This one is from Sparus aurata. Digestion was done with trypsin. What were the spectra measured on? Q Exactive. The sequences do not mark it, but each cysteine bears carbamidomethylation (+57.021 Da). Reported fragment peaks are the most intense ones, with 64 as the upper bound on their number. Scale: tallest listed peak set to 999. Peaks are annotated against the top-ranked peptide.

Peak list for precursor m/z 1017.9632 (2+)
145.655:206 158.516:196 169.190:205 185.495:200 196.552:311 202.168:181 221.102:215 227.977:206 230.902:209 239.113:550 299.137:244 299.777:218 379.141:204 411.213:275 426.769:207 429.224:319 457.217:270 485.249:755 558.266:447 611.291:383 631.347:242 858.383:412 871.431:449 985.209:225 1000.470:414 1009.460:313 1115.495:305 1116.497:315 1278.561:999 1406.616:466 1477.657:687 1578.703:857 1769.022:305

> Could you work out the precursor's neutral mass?
Using (m/z − 1.00728) × 2, the mass is 2033.912 Da.

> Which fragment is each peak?
221.10 = int. TH-H2O; 239.11 = int. TH; 429.22 = a4; 457.22 = b4; 485.25 = y3; 558.27 = b5; 611.29 = b6-H2O; 858.38 = y14²⁺; 871.43 = y7; 1000.47 = y8; 1115.50 = y9; 1116.50 = y9 isotope; 1278.56 = y10; 1406.62 = y11; 1477.66 = y12; 1578.70 = y13

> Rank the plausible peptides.
AFTHTAQYDEAISDYFR, near certain

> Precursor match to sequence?
By calculation the m/z is 1017.9632, which means an error of 0.0 ppm.

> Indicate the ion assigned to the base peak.
That's y10 at m/z 1278.561, in other words the last 10 residues (YDEAISDYFR), charge 1+.

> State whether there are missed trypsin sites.
No missed cleavages.